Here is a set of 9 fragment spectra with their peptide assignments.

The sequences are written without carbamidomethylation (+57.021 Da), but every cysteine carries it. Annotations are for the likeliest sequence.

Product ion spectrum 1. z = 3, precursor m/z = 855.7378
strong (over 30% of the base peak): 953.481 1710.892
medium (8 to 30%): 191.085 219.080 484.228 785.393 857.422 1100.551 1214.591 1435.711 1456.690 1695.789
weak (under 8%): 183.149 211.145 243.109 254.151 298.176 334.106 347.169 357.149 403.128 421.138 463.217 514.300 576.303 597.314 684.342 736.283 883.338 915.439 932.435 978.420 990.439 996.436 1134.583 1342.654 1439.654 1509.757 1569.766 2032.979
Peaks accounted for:
| m/z | ion |
|---|---|
| 347.169 | y3 |
| 484.228 | y4 |
| 597.314 | y5 |
| 684.342 | y6 |
| 785.393 | y7 |
| 953.481 | y9 |
| 1100.551 | y10 |
| 1214.591 | y11 |
| 1342.654 | y12 |
| 1456.690 | y13 |
| 1569.766 | y14 |
| 219.080 | b2 |
| 334.106 | b3 |
| 421.138 | b4 |
| 736.283 | b7 |
| 883.338 | b8 |
| 996.436 | b9 |
| 1439.654 | y13-17 |
| 403.128 | b4-18 |
| 932.435 | b9-64 |
| 978.420 | b9-18 |
| 191.085 | a2 |
| 243.109 | int NQ |
| 357.149 | int NQN |
| 463.217 | int LSDF |
Sequence: M(+15.99)ADSLSDFLINQNFPATSIHGDR (99%)
Protein's organism: Sordaria macrospora

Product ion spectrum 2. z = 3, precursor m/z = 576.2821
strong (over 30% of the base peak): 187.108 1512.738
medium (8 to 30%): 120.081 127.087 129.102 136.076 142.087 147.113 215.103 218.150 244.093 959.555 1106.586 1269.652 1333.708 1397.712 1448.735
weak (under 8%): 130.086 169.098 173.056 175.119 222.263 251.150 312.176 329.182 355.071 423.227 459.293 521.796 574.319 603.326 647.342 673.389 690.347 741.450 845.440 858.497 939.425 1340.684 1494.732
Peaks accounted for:
| m/z | ion |
|---|---|
| 147.113 | y1 |
| 218.150 | y2 |
| 459.293 | y4 |
| 1397.712 | y12 |
| 1512.738 | y13 |
| 215.103 | b2 |
| 129.102 | y1-18 |
| 130.086 | y1-17 |
| 329.182 | y3-17 |
| 1333.708 | y12-64 |
| 690.347 | y12-18^2+ |
| 1448.735 | y13-64 |
| 1494.732 | y13-18 |
| 187.108 | a2 |
| 136.076 | immonium Y |
Sequence: DVDSAYM(+15.99)NKVELQAK (90%)

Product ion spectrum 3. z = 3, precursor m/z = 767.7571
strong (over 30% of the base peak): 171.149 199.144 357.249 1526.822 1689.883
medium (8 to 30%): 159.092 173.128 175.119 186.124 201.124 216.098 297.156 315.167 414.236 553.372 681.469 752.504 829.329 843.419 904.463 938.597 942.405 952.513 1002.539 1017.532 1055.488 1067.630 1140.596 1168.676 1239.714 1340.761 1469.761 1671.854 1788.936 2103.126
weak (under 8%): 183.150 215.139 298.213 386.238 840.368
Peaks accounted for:
| m/z | ion |
|---|---|
| 357.249 | y3 |
| 553.372 | y5 |
| 681.469 | y6 |
| 752.504 | y7 |
| 938.597 | y8 |
| 1067.630 | y9 |
| 1168.676 | y10 |
| 1239.714 | y11 |
| 1340.761 | y12 |
| 1526.822 | y14 |
| 1689.883 | y15 |
| 1788.936 | y16 |
| 1002.539 | y18^2+ |
| 2103.126 | y19 |
| 199.144 | b2 |
| 298.213 | b3 |
| 171.149 | a2 |
| 173.128 | int VT-28 |
| 201.124 | int VT |
| 216.098 | int TN |
| 297.156 | int VTN-18 |
| 315.167 | int VTN |
| 414.236 | int VVTN |
| 159.092 | immonium W |
Sequence: VVVTNVYGETATEWAKPVPLK (99%)
Protein's organism: Sordaria macrospora

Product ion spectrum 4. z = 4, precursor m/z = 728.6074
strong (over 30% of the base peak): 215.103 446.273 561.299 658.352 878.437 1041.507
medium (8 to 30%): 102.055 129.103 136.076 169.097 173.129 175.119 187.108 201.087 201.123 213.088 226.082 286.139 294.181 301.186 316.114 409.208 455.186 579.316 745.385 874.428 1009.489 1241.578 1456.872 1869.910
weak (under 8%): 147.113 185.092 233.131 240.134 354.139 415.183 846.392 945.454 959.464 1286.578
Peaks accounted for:
| m/z | ion |
|---|---|
| 175.119 | y1 |
| 446.273 | y4 |
| 561.299 | y5 |
| 658.352 | y6 |
| 745.385 | y7 |
| 874.428 | y8 |
| 1286.578 | y12 |
| 1869.910 | b16 |
| 1041.507 | y19-17^2+ |
| 226.082 | b2-18 |
| 354.139 | b3-18 |
| 455.186 | b4-18 |
| 1009.489 | b9-18 |
| 102.055 | a1 |
| 169.097 | int PA |
| 173.129 | int TV-28 |
| 185.092 | int SP |
| 201.087 | int AE |
| 201.123 | int TV |
| 213.088 | int PD |
Sequence: ENQTKPDITVELEKDEPAESPDTVAR (90%)
Protein's organism: Sordaria macrospora

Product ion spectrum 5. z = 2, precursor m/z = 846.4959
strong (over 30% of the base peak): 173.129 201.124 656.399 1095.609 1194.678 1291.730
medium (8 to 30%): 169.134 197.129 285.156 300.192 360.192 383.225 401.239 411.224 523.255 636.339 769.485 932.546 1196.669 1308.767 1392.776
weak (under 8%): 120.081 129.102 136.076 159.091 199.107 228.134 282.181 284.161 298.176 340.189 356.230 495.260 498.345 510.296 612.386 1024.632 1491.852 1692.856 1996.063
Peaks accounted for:
| m/z | ion |
|---|---|
| 498.345 | y4 |
| 612.386 | y5 |
| 1024.632 | y9 |
| 1308.767 | y12 |
| 285.156 | b4 |
| 1194.678 | b13 |
| 1291.730 | y12-17 |
| 129.102 | a2 |
| 228.134 | int VGA |
Sequence: GVGAVLGNGELLNPILR (90%)
Protein's organism: Sordaria macrospora

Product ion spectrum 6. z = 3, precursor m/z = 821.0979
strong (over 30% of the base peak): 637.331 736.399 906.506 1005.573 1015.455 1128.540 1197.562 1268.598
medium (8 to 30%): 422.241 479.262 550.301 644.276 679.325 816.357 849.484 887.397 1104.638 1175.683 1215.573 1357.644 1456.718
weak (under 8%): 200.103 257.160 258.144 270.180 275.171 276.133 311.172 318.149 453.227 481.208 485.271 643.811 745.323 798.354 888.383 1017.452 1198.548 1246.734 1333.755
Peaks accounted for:
| m/z | ion |
|---|---|
| 275.171 | y2 |
| 422.241 | y3 |
| 479.262 | y4 |
| 550.301 | y5 |
| 637.331 | y6 |
| 736.399 | y7 |
| 849.484 | y8 |
| 906.506 | y9 |
| 1005.573 | y10 |
| 1104.638 | y11 |
| 1175.683 | y12 |
| 1333.755 | y14 |
| 318.149 | b3 |
| 481.208 | b4 |
| 644.276 | b5 |
| 745.323 | b6 |
| 816.357 | b7 |
| 887.397 | b8 |
| 1015.455 | b9 |
| 1128.540 | b10 |
| 1215.573 | b11 |
| 1357.644 | b13 |
| 1456.718 | b14 |
| 257.160 | y2-18 |
| 258.144 | y2-17 |
| 798.354 | b7-18 |
| 1197.562 | b11-18 |
| 1198.548 | b11-17 |
| 1268.598 | b12-18 |
| 200.103 | int AQ |
| 270.180 | int AVV |
| 276.133 | int FQ |
Sequence: IGM(+15.99)YYTAAQLSAAVVGLVSAGFQK (99%)
Protein's organism: Sordaria macrospora

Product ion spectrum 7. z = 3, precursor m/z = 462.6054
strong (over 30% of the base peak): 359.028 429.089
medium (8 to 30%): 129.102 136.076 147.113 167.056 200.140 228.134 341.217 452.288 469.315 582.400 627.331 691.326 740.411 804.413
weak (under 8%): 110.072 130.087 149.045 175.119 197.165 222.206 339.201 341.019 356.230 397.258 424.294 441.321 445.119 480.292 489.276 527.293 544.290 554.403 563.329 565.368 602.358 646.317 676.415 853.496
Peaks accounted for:
| m/z | ion |
|---|---|
| 147.113 | y1 |
| 397.258 | y3 |
| 544.290 | y4 |
| 691.326 | y5 |
| 804.413 | y6 |
| 356.230 | b3 |
| 469.315 | b4 |
| 582.400 | b5 |
| 129.102 | y1-18 |
| 130.087 | y1-17 |
| 480.292 | y4-64 |
| 627.331 | y5-64 |
| 740.411 | y6-64 |
| 853.496 | y7-64 |
| 339.201 | b3-17 |
| 452.288 | b4-17 |
| 565.368 | b5-17 |
| 441.321 | a4 |
| 554.403 | a5 |
| 341.217 | int LNL |
| 110.072 | immonium H |
Sequence: KLNLILM(+15.99)M(+15.99)HIK (99%)
Protein's organism: Sordaria macrospora

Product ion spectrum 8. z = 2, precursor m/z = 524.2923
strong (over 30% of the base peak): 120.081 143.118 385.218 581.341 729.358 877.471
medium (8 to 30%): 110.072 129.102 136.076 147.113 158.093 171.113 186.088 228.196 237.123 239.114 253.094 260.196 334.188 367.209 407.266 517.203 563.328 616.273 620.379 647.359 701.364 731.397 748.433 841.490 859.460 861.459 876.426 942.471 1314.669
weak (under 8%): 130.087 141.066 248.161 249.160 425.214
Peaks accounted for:
| m/z | ion |
|---|---|
| 147.113 | y1 |
| 260.196 | y2 |
| 407.266 | y3 |
| 620.379 | y5 |
| 748.433 | y6 |
| 877.471 | y7 |
| 171.113 | b2 |
| 129.102 | y1-18 |
| 130.087 | y1-17 |
| 731.397 | y6-17 |
| 859.460 | y7-18 |
| 143.118 | a2 |
| 120.081 | immonium F |
Sequence: GIEQNVFLK (90%)
Protein's organism: Sordaria macrospora

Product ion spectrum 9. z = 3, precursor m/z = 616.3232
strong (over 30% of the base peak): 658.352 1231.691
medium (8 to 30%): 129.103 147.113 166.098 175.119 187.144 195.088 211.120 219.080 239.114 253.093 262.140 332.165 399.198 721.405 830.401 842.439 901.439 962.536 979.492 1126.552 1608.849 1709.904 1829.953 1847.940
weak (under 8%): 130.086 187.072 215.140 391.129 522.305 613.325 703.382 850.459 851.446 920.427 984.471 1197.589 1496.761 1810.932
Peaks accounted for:
| m/z | ion |
|---|---|
| 147.113 | y1 |
| 262.140 | y2 |
| 399.198 | y3 |
| 613.325 | y5 |
| 842.439 | y7 |
| 979.492 | y8 |
| 1126.552 | y9 |
| 1197.589 | y10 |
| 1608.849 | y14 |
| 1709.904 | y15 |
| 239.114 | b2 |
| 522.305 | b5 |
| 721.405 | b7 |
| 129.103 | y1-18 |
| 130.086 | y1-17 |
| 703.382 | b7-18 |
| 850.459 | b8-18 |
| 851.446 | b8-17 |
| 211.120 | a2 |
Sequence: HTLGIQAFHTQTLHDK (99%)
Protein's organism: Sordaria macrospora

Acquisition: Sample source (organism): Sordaria macrospora. The peptides result from digestion with trypsin. Acquisition instrument: Q Exactive HF. The peak lists were processed by MaxQuant, which moves fragments of known charge to their 1+ m/z.